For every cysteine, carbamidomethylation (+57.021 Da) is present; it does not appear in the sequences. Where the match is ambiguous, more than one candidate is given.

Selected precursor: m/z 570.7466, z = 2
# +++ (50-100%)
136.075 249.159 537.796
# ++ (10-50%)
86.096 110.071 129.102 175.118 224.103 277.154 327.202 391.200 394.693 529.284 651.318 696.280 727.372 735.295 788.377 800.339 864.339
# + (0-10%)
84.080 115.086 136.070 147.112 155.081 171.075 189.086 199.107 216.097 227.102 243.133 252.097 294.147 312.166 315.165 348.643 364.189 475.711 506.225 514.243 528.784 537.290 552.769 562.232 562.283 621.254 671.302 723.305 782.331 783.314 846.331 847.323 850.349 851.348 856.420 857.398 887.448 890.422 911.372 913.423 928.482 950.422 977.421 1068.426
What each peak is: 147.112: y1 +K; 294.147: y2 +M(+15.99); 391.200: y3 +P; 506.225: y4 +D; 621.254: y5 +D; 735.295: y6 +N; 864.339: y7 +E; 977.421: y8 +I; 277.154: b2 +YI; 129.102: y1-H2O; 327.202: y3-CH4SO; 671.302: y6-CH4SO; 800.339: y7-CH4SO; 846.331: y7-H2O; 913.423: y8-CH4SO; 249.159: a2; 562.232: parent-NH3++; 84.080: immonium K-NH3; 86.096: immonium L/I; 136.075: immonium Y
Ranked matches:
1) YIENDDPM(+15.99)K (confidence 0.99)
Modifications: oxidation on M8
Elemental formula: C48H73N11O19S
Precursor error: -1.6 ppm
Bonds covered: 8 of 8
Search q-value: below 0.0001
Organism: Prevotella intermedia
Residues whose order the peaks leave open: none

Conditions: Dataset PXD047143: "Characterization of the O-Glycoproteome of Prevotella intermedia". In terms of species, the sample is from Prevotella intermedia ATCC 25611 = DSM 20706. Sample conditions: strain: ATCC 25611. Proteins were proteolysed with trypsin. The spectra were recorded on Orbitrap Fusion Lumos.